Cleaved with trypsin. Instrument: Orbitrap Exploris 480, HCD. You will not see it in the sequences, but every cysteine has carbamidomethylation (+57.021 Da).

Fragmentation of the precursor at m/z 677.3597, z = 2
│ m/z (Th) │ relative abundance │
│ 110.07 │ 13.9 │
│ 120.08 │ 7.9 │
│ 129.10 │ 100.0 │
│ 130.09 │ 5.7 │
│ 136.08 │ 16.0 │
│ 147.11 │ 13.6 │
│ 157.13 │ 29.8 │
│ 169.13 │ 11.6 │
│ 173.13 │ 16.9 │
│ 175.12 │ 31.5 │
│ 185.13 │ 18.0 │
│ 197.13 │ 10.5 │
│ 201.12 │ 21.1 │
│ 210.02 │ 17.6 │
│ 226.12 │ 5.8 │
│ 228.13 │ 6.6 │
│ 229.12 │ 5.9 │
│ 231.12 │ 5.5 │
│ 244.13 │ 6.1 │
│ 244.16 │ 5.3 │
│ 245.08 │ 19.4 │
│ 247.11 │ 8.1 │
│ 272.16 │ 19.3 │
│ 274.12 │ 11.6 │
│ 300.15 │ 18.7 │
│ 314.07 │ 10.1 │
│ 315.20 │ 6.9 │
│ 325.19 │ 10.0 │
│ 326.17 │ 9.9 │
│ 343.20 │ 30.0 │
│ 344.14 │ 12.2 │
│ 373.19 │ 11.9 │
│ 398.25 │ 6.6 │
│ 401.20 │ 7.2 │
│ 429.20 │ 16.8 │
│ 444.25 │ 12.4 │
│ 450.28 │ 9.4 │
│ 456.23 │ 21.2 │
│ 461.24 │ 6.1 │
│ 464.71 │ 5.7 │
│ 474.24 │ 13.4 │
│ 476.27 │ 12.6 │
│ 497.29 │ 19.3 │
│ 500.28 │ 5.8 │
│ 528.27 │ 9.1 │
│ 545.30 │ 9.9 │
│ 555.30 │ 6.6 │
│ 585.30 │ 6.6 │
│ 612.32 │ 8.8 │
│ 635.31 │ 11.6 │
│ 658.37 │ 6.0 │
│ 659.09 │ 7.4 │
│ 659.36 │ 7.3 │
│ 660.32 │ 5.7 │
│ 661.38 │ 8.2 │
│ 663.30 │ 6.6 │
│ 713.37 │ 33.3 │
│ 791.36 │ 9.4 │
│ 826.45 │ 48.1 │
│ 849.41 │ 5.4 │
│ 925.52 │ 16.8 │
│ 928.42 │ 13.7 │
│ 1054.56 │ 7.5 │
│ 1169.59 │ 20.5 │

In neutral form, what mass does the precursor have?
1352.705 Da. Working: subtract the proton mass 1.00728 from the m/z, then multiply by 2.

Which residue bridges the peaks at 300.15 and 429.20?
The residue mass of glutamate (E) is 129.04, which matches the gap of 129.05.

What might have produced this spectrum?
ALDEVITDGHKR
ID confidence: very strong, 99%
Close rivals: nothing close

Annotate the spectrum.
175.12 y1, 497.29 y4, 612.32 y5, 713.37 y6, 826.45 y7, 925.52 y8, 1054.56 y9, 1169.59 y10, 585.30 y10++, 185.13 b2, 300.15 b3, 429.20 b4, 157.13 a2, 272.16 a3, 401.20 a4, 344.14 int(DEV), 110.07 Imm-H

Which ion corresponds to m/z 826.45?
m/z 826.45, ion y7, the last 7 residues (ITDGHKR), charge 1+.